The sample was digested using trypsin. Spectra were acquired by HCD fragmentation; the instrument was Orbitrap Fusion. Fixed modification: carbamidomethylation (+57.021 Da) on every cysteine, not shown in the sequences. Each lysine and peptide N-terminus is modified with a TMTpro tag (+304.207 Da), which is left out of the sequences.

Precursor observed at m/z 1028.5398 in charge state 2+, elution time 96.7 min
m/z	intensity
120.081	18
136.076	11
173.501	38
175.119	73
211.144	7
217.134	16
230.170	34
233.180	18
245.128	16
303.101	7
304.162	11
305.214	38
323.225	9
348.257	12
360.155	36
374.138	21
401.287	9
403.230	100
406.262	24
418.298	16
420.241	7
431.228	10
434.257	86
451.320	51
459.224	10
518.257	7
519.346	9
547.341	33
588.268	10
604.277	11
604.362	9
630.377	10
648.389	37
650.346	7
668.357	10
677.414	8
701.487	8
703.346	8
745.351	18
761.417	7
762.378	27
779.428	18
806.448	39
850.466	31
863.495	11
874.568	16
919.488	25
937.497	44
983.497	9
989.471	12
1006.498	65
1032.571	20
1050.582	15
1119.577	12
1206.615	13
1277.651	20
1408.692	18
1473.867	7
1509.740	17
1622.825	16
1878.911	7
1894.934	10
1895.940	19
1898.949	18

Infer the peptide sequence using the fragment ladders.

The precursor sits at m/z 1028.5398 with charge 2+, so the neutral mass is 2055.065 Da.

We read the y series from the C-terminus, starting from water plus a proton (19.018):
y1 175.119: +156.101 = R
y2 304.162: +129.043 = E
y3 403.230: +99.068 = V
y4 518.257: +115.027 = D
y6 762.378: +244.121 = a gap, perhaps F + P, or L/I + M
y8 1006.498: +244.120 = a gap, perhaps F + P, or L/I + M
y9 1119.577: +113.079 = L/I
y10 1206.615: +87.038 = S
y11 1277.651: +71.036 = A
y12 1408.692: +131.041 = M
y13 1509.740: +101.048 = T
y14 1622.825: +113.085 = L/I
Step from the last y ion to MH+: 433.25 = E with the terminal +304.21

b ions in order from the N-terminus, measured from a proton (1.007):
b1 434.257: +433.250 = E with the terminal +304.21
b2 547.341: +113.084 = L/I
b3 648.389: +101.048 = T
b4 779.428: +131.039 = M
b5 850.466: +71.038 = A
b6 937.497: +87.031 = S
b7 1050.582: +113.085 = L/I

From these steps alone: ELTMASL[244.120][244.121]DVER. Read L as L or I.

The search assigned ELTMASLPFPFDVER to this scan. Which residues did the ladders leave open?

244.120: PF, 244.121 by calculation
244.121: PF, 244.121 by calculation
The whole peptide comes to 2055.067 Da, against 2055.065 measured.

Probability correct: 99%
Peaks accounted for: 175.119 [y1 +R]; 304.162 [y2 +E]; 403.230 [y3 +V]; 518.257 [y4 +D]; 762.378 [y6 +PF]; 1006.498 [y8 +PF]; 1119.577 [y9 +L]; 1206.615 [y10 +S]; 1277.651 [y11 +A]; 1408.692 [y12 +M]; 1509.740 [y13 +T]; 1622.825 [y14 +L]; 434.257 [b1 +E]; 547.341 [b2 +L]; 648.389 [b3 +T]; 779.428 [b4 +M]; 850.466 [b5 +A]; 937.497 [b6 +S]; 1050.582 [b7 +L]; 745.351 [y6-NH3]; 989.471 [y8-NH3]; 630.377 [b3-H2O]; 761.417 [b4-H2O]; 919.488 [b6-H2O]; 1032.571 [b7-H2O]; 406.262 [a1]; 519.346 [a2]; 211.144 [LP internal]; 217.134 [PF-CO internal]; 245.128 [PF internal]; 360.155 [PFD internal]; 459.224 [PFDV internal]; 588.268 [PFDVE internal]; 604.277 [PFPFD internal]; 703.346 [PFPFDV internal]; 120.081 [F immonium]; 305.214 [intact tag]